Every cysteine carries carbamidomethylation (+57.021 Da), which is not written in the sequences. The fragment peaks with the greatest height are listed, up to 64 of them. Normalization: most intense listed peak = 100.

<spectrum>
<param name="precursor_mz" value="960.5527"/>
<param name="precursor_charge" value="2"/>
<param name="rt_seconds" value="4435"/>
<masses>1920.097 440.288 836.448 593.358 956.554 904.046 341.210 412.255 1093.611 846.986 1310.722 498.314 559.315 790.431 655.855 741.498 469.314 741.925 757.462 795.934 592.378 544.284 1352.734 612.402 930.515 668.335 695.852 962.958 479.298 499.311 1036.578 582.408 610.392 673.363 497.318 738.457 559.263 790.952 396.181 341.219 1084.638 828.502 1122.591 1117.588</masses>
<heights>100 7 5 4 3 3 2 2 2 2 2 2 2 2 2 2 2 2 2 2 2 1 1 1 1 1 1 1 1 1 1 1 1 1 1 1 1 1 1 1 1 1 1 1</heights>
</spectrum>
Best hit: NLLVGIFAGAKPTSGYAIK
Confidence in the match: near certain, 99%
Close rivals: -
Formula: C90H146N22O24
Monoisotopic mass: 1919.0880 Da
Error: +1.5 ppm
Bonds covered: 9 of 18
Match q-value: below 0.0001
Taxon: Flavobacterium johnsoniae
Observed mass: 1919.091 Da
Identified fragments:
836.448	y8+
1310.722	y13+
655.855	y13++
790.431	y16++ +VGI
846.986	y17++ +L
341.219	b3+ +NLL
440.288	b4+ +V
497.318	b5+ +G
610.392	b6+ +I
757.462	b7+ +F
828.502	b8+ +A
956.554	b10+ +GA
1084.638	b11+ +K
479.298	b5-H2O+
592.378	b6-H2O+
593.358	b6-NH3+
1352.734	b14-NH3+
469.314	a5+
1920.097	parent+

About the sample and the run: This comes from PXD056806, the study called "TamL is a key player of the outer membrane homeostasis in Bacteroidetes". Sample species: Flavobacterium johnsoniae. The sample: medium: CYE medium. For digestion, trypsin was used. MS/MS acquired on timsTOF Pro.